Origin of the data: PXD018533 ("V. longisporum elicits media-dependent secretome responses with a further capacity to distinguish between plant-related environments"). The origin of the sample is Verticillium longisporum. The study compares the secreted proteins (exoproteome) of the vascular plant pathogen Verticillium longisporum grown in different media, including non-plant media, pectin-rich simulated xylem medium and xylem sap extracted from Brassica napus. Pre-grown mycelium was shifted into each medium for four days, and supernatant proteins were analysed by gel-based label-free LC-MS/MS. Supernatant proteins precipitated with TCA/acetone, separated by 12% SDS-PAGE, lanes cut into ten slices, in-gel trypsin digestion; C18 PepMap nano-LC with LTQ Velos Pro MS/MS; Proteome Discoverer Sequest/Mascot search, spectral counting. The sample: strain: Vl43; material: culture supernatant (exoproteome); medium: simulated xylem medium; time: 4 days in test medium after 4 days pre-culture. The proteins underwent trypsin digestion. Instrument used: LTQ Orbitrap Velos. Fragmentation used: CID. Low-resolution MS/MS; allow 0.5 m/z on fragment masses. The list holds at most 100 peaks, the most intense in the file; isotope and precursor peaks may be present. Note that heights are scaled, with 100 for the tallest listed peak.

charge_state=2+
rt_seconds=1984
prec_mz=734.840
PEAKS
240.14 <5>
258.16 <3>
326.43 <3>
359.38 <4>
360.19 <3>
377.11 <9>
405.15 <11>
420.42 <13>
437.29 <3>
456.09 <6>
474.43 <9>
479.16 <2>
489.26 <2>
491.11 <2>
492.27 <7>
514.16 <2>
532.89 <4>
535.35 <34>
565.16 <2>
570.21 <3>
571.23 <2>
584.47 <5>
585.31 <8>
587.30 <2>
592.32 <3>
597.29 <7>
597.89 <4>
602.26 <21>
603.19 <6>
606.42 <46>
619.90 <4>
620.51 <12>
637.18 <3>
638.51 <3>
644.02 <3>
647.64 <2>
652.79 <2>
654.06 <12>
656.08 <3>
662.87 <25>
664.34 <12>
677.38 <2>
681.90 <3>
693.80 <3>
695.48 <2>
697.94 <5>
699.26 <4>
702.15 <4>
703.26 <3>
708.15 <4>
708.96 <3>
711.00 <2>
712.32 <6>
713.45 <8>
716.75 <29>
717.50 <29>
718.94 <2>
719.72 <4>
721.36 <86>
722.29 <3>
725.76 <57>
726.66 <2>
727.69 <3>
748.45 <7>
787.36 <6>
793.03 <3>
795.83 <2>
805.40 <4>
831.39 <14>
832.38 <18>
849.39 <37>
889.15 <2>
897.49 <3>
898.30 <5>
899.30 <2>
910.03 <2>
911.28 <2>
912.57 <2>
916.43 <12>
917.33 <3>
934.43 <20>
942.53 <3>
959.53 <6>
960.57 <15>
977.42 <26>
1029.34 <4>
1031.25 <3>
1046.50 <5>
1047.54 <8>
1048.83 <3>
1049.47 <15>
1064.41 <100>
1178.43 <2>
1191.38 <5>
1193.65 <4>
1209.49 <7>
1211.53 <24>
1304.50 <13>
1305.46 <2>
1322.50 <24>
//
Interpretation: GSLFSQQGEDC(cam)LK (confidence 99%)
PTMs: carbamidomethylation on C11
Calculated monoisotopic mass: 1467.6664 Da
Bond coverage: 11 of 12
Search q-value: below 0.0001
Measured neutral mass: 1467.665 Da
Identified fragments:
1064.41: y9
721.36: y6
725.76: parent-H2O++
606.42: y10++
849.39: y7
535.35: y4
977.42: y8
662.87: y11++
1211.53: y10
1322.50: b12
602.26: b6-H2O
934.43: b9
832.38: y7-NH3
1049.47: b10
831.39: y7-H2O
420.42: y3
1304.50: b12-H2O
620.51: b6
664.34: y5
654.06: y11-H2O++
916.43: b9-H2O
405.15: b4
1047.54: y9-NH3
1209.49: b11
748.45: b7
492.27: b5
603.19: b6-H2O 13C
787.36: b8-H2O
959.53: y8-H2O
1046.50: y9-H2O
240.14: b3-H2O
805.40: b8
722.29: y6 13C
258.16: b3
592.32: a6